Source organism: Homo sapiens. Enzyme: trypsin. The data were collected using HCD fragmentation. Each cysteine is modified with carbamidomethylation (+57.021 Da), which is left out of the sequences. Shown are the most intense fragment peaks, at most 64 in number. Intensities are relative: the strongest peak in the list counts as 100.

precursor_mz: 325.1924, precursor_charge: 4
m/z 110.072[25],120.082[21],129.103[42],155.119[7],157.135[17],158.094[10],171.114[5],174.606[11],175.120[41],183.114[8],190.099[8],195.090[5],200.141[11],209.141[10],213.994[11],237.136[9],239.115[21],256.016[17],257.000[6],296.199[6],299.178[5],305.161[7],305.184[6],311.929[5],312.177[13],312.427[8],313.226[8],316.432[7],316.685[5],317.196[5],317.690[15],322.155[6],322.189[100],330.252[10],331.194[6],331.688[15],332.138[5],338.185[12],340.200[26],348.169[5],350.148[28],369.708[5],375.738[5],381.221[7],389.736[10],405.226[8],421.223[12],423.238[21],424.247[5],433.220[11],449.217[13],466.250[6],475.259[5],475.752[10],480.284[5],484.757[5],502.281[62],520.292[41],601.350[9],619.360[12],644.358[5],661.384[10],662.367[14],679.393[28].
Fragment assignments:
- y1, 175.12
- y2, 322.19
- y3, 423.24
- y4, 520.29
- y5, 619.36
- b2, 200.14
- b3, 313.23
- b6, 679.39
- b6^2, 340.20
- b7^2, 389.74
- y1-NH3, 158.09
- y2-NH3, 305.16
- y3-H2O, 405.23
- y4-H2O, 502.28
- y5-H2O, 601.35
- y6-H2O^2, 369.71
- y8-NH3^2, 484.76
- b2-NH3, 183.11
- b3-NH3, 296.20
- b6-H2O, 661.38
- b6-NH3, 662.37
- b6-H2O^2, 331.19
- b6-NH3^2, 331.69
- b7-NH3^2, 381.22
- int HV-CO, 209.14
- int HV, 237.14
- int TH, 239.12
- int THV, 338.19
- Imm-H, 110.07
- Imm-F, 120.08
Leading candidate: KALQTHVPTFR [almost certain]
Modified residues: none | Chemical formula: C59H96N18O15 | Monoisotopic mass: 1296.7303 Da | Mass error: +7.9 ppm | Cleavages seen: 7 of 10 | Protein match: Radial spoke head 14 homolog (RSPH14, Q9UHP6) | Residues: 307-317 | Species: Homo sapiens | Observed mass: 1296.740 Da | Residues the ladder does not order: K1-A2, Q4-H6